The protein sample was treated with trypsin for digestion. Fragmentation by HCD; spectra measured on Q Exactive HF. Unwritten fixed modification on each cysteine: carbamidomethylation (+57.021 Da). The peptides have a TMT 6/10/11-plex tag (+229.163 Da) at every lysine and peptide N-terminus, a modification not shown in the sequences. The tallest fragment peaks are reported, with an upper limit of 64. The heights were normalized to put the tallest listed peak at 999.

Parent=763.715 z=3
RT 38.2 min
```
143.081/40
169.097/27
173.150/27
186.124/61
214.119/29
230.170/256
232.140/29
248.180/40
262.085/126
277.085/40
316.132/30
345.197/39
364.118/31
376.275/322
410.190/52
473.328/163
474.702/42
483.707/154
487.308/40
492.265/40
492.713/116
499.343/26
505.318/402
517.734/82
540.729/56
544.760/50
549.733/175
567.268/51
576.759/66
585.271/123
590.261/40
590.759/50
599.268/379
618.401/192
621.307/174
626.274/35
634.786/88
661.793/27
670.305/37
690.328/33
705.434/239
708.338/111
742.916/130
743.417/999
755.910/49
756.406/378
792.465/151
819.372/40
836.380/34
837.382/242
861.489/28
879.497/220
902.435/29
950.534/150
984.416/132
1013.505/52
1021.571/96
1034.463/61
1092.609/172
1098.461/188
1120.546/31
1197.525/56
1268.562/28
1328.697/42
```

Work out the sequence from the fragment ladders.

The 3+ precursor at m/z 763.715 corresponds to a neutral mass of 2288.123 Da.

Reading from the C-terminal end, the y series starts at water plus a proton (19.018):
y1 376.275: +357.257 = K(+229.16)
y2 505.318: +129.043 = E
y3 618.401: +113.083 = L/I
y4 705.434: +87.033 = S
y5 792.465: +87.031 = S
y6 879.497: +87.032 = S
y7 950.534: +71.037 = A
y8 1021.571: +71.037 = A
y9 1092.609: +71.038 = A
The gap from the last y ion to the whole peptide (MH+) is 1196.52, which corresponds to residues left unassigned

The b ions, taken from the N-terminus, build up from a proton (1.007):
b1 345.197: +344.190 = D with the terminal +229.16
b2 492.265: +147.068 = F
b3 621.307: +129.042 = E
b4 708.338: +87.031 = S
b5 837.382: +129.044 = E
b6 984.416: +147.034 = M(+15.99)
b7 1098.461: +114.045 = N
b8 1197.525: +99.064 = V
b9 1268.562: +71.037 = A

The matched sequence, DFESEM[Oxidation]NVAAASSSLEK, has a theoretical mass of 2288.125 Da. The masses do not tell L from I, so that choice is not read from the ladders.

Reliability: firm, 99%
Assigned peaks: internal AA (143.081), internal NV-CO (186.124), internal NV (214.119), intact tag (230.170), internal M[Oxidation]N (262.085), internal EM[Oxidation] (277.085), b1 (345.197), internal SEM[Oxidation] (364.118), y1 (376.275), y2-H2O (487.308), b2 (492.265), y2 (505.318), y3 (618.401), b3 (621.307), b4-H2O (690.328), y4 (705.434), b4 (708.338), y5 (792.465), b5-H2O (819.372), b5 (837.382), y6-H2O (861.489), y6 (879.497), y7 (950.534), b6 (984.416), y8 (1021.571), b7-CH4SO (1034.463), y9 (1092.609), b7 (1098.461), b8 (1197.525), b9 (1268.562)